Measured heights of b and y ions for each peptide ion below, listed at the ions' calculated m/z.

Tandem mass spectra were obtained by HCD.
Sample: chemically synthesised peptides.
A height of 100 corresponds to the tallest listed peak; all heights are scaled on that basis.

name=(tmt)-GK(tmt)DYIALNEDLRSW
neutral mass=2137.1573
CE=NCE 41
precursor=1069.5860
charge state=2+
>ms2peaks
1) 205.097 ... 7 <y1>
2) 287.192 ... 5 <b1>
3) 292.129 ... 15 <y2>
4) 448.230 ... 6 <y3>
5) 561.314 ... 100 <y4>
6) 610.376 ... 9 <b7²⁺>
7) 644.450 ... 7 <b2>
8) 667.398 ... 7 <b8²⁺>
9) 676.341 ... 8 <y5>
10) 731.919 ... 3 <b9²⁺>
11) 759.477 ... 43 <b3>
12) 789.432 ... 15 <b10²⁺>
13) 845.974 ... 1 <b11²⁺>
14) 919.427 ... 2 <y7>
15) 922.540 ... 13 <b4>
16) 924.025 ... 2 <b12²⁺>
17) 1032.511 ... 2 <y8>
18) 1035.624 ... 10 <b5>
19) 1103.548 ... 4 <y9>
20) 1106.661 ... 7 <b6>
21) 1216.632 ... 2 <y10>
22) 1219.745 ... 2 <b7>
23) 1333.788 ... 2 <b8>
24) 1379.695 ... 8 <y11>
25) 1577.858 ... 2 <b10>
END

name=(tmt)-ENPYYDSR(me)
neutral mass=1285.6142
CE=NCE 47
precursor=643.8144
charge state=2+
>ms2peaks
1) 189.135 ... 40 <y1>
2) 276.167 ... 100 <y2>
3) 359.213 ... 29 <b1>
4) 391.194 ... 3 <y3>
5) 473.256 ... 51 <b2>
6) 554.257 ... 2 <y4>
7) 570.308 ... 8 <b3>
8) 717.320 ... 2 <y5>
9) 733.372 ... 8 <b4>
10) 814.373 ... 5 <y6>
11) 928.416 ... 2 <y7>
12) 1011.462 ... 3 <b6>
END

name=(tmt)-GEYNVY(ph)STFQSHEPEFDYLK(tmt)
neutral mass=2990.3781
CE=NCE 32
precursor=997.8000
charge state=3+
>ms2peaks
1) 376.276 ... 34 <y1>
2) 416.234 ... 9 <b2>
3) 489.360 ... 8 <y2>
4) 579.298 ... 5 <b3>
5) 652.423 ... 19 <y3>
6) 693.341 ... 9 <b4>
7) 703.861 ... 7 <y9²⁺>
8) 747.377 ... 6 <y10²⁺>
9) 767.450 ... 6 <y4>
10) 792.409 ... 12 <b5>
11) 861.872 ... 12 <b12²⁺>
12) 914.518 ... 11 <y5>
13) 926.393 ... 54 <b13²⁺>
14) 1035.439 ... 9 <b6>
15) 1140.614 ... 100 <y7>
16) 1170.488 ... 6 <b17²⁺>
17) 1223.518 ... 9 <b8>
18) 1269.656 ... 17 <y8>
19) 1406.715 ... 6 <y9>
20) 1498.645 ... 9 <b10>
END

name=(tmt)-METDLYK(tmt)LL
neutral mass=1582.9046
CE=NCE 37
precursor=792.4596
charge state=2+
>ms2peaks
1) 361.211 ... 35 <b1>
2) 490.253 ... 35 <b2>
3) 591.301 ... 12 <b3>
4) 602.444 ... 27 <y3>
5) 670.370 ... 83 <b7²⁺>
6) 706.328 ... 100 <b4>
7) 726.912 ... 42 <b8²⁺>
8) 765.507 ... 24 <y4>
9) 819.412 ... 31 <b5>
10) 878.591 ... 44 <y5>
11) 982.475 ... 29 <b6>
12) 993.618 ... 7 <y6>
13) 1094.666 ... 16 <y7>
14) 1223.708 ... 12 <y8>
END

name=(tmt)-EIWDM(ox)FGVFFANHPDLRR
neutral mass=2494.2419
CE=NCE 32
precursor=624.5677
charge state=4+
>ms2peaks
1) 175.119 ... 8 <y1>
2) 222.656 ... 5 <y3²⁺>
3) 328.696 ... 4 <y5²⁺>
4) 359.213 ... 9 <b1>
5) 397.225 ... 3 <y6²⁺>
6) 424.891 ... 2 <y10³⁺>
7) 444.304 ... 13 <y3>
8) 454.246 ... 2 <y7²⁺>
9) 472.297 ... 32 <b2>
10) 489.765 ... 12 <y8²⁺>
11) 563.299 ... 29 <y9²⁺>
12) 636.833 ... 90 <y10²⁺>
13) 656.384 ... 6 <y5>
14) 658.376 ... 17 <b3>
15) 686.368 ... 31 <y11²⁺>
16) 714.878 ... 100 <y12²⁺>
17) 773.403 ... 50 <b4>
18) 788.413 ... 52 <y13²⁺>
19) 861.930 ... 4 <y14²⁺>
20) 919.444 ... 3 <y15²⁺>
21) 920.439 ... 28 <b5>
22) 1067.507 ... 1 <b6>
23) 1124.528 ... 4 <b7>
24) 1223.597 ... 1 <b8>
END

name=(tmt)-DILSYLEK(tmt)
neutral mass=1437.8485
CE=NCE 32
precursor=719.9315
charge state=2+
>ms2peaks
1) 345.197 ... 100 <b1>
2) 376.276 ... 79 <y1>
3) 458.281 ... 86 <b2>
4) 505.318 ... 49 <y2>
5) 571.365 ... 83 <b3>
6) 618.402 ... 48 <y3>
7) 658.397 ... 47 <b4>
8) 781.466 ... 44 <y4>
9) 821.461 ... 40 <b5>
10) 868.498 ... 90 <y5>
11) 934.545 ... 33 <b6>
12) 981.582 ... 64 <y6>
13) 1063.587 ... 37 <b7>
14) 1094.666 ... 34 <y7>
END

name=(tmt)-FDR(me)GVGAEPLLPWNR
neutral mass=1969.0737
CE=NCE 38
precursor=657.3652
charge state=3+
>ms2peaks
1) 175.119 ... 40 <y1>
2) 286.651 ... 17 <y4²⁺>
3) 289.162 ... 5 <y2>
4) 331.695 ... 10 <b3²⁺>
5) 343.193 ... 2 <y5²⁺>
6) 360.206 ... 2 <b4²⁺>
7) 377.239 ... 3 <b1>
8) 409.740 ... 3 <b5²⁺>
9) 438.250 ... 7 <b6²⁺>
10) 448.261 ... 7 <y7²⁺>
11) 473.769 ... 17 <b7²⁺>
12) 475.241 ... 9 <y3>
13) 492.266 ... 13 <b2>
14) 538.290 ... 98 <b8²⁺>
15) 572.294 ... 100 <y4>
16) 586.817 ... 59 <b9²⁺>
17) 643.359 ... 88 <b10²⁺>
18) 662.382 ... 2 <b3>
19) 685.378 ... 27 <y5>
20) 699.901 ... 61 <b11²⁺>
21) 739.915 ... 14 <y13²⁺>
22) 748.427 ... 5 <b12²⁺>
23) 797.428 ... 2 <y14²⁺>
24) 798.462 ... 11 <y6>
25) 841.467 ... 3 <b13²⁺>
26) 875.494 ... 2 <b6>
27) 895.515 ... 58 <y7>
28) 898.488 ... 5 <b14²⁺>
29) 946.531 ... 3 <b7>
30) 1024.557 ... 3 <y8>
31) 1075.573 ... 11 <b8>
32) 1095.595 ... 2 <y9>
33) 1152.616 ... 3 <y10>
34) 1285.710 ... 6 <b10>
35) 1308.706 ... 3 <y12>
36) 1398.794 ... 4 <b11>
END

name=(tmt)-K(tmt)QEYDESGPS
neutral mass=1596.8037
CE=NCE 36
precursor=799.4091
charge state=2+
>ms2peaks
1) 203.103 ... 53 <y2>
2) 260.124 ... 13 <y3>
3) 347.156 ... 3 <y4>
4) 561.813 ... 100 <b5²⁺>
5) 587.428 ... 10 <b1>
6) 626.335 ... 39 <b6²⁺>
7) 669.851 ... 32 <b7²⁺>
8) 698.361 ... 33 <b8²⁺>
9) 715.487 ... 2 <b2>
10) 746.888 ... 5 <b9²⁺>
11) 844.529 ... 6 <b3>
12) 1007.593 ... 4 <b4>
13) 1122.620 ... 13 <b5>
14) 1251.662 ... 6 <b6>
15) 1338.694 ... 4 <b7>
16) 1395.716 ... 7 <b8>
END

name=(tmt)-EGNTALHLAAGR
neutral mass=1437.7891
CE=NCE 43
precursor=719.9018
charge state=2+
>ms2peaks
1) 175.119 ... 30 <y1>
2) 232.140 ... 9 <y2>
3) 303.178 ... 9 <y3>
4) 359.213 ... 22 <b1>
5) 374.215 ... 20 <y4>
6) 416.234 ... 7 <b2>
7) 476.756 ... 32 <b7²⁺>
8) 487.299 ... 16 <y5>
9) 530.277 ... 15 <b3>
10) 533.298 ... 13 <b8²⁺>
11) 568.817 ... 9 <b9²⁺>
12) 624.358 ... 14 <y6>
13) 631.325 ... 31 <b4>
14) 702.362 ... 78 <b5>
15) 737.442 ... 9 <y7>
16) 808.479 ... 11 <y8>
17) 815.446 ... 100 <b6>
18) 952.505 ... 11 <b7>
19) 1023.569 ... 4 <y10>
20) 1080.591 ... 20 <y11>
END

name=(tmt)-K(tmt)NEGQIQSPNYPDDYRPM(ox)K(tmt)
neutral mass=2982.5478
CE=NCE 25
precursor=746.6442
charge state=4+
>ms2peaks
1) 470.268 ... 100 <y5²⁺>
2) 628.872 ... 25 <b7²⁺>
3) 672.388 ... 25 <b8²⁺>
4) 820.901 ... 25 <y11²⁺>
5) 1023.021 ... 75 <b14²⁺>
END

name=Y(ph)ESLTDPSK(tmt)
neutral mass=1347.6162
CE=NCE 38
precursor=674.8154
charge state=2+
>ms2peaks
1) 373.080 ... 22 <b2>
2) 376.276 ... 21 <y1>
3) 460.112 ... 13 <b3>
4) 463.308 ... 8 <y2>
5) 560.361 ... 100 <y3>
6) 675.387 ... 18 <y4>
7) 776.435 ... 17 <y5>
8) 889.519 ... 2 <y6>
9) 976.551 ... 2 <y7>
END